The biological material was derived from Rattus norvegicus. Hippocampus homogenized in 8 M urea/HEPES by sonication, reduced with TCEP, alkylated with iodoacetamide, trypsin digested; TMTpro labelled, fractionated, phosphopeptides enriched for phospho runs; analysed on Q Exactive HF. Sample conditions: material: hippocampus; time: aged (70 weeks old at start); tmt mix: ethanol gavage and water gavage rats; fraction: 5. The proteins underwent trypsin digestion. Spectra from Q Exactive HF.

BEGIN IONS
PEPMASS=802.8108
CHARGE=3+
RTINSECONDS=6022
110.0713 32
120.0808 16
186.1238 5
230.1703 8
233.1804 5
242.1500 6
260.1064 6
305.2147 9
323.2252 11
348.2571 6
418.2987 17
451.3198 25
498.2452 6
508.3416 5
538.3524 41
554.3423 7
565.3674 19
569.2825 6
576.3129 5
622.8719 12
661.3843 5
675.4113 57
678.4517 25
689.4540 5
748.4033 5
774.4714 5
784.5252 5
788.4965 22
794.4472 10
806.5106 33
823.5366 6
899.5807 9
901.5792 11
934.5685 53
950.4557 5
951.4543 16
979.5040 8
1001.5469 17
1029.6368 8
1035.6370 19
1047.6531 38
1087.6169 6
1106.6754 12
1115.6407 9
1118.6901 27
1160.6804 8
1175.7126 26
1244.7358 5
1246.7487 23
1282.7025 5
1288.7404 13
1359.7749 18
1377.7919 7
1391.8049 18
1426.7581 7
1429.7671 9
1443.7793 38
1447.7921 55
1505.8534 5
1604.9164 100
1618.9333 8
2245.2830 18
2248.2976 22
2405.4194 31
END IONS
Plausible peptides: {"(tmtpro)-LFLQQIAGAMQLLHSK(tmtpro)": 0.99}
Matched intensity: 51%
Precursor neutral mass: 2405.411 Da
Peak annotations: {"675.4113": "y3", "934.5685": "b5", "538.3524": "y2", "1047.6531": "b6", "806.5106": "b4", "110.0713": "immonium H", "1118.6901": "b7", "1175.7126": "b8", "678.4517": "b3", "451.3198": "y1", "1246.7487": "b9", "788.4965": "y4", "565.3674": "b2", "1359.7749": "y10", "418.2987": "b1", "120.0808": "immonium F", "1288.7404": "y9", "901.5792": "y5", "305.2147": "intact tag", "1160.6804": "y7", "1029.6368": "y6", "1618.9333": "b12", "1377.7919": "b10", "260.1064": "internal MQ", "242.1500": "internal LQ", "1505.8534": "b11"}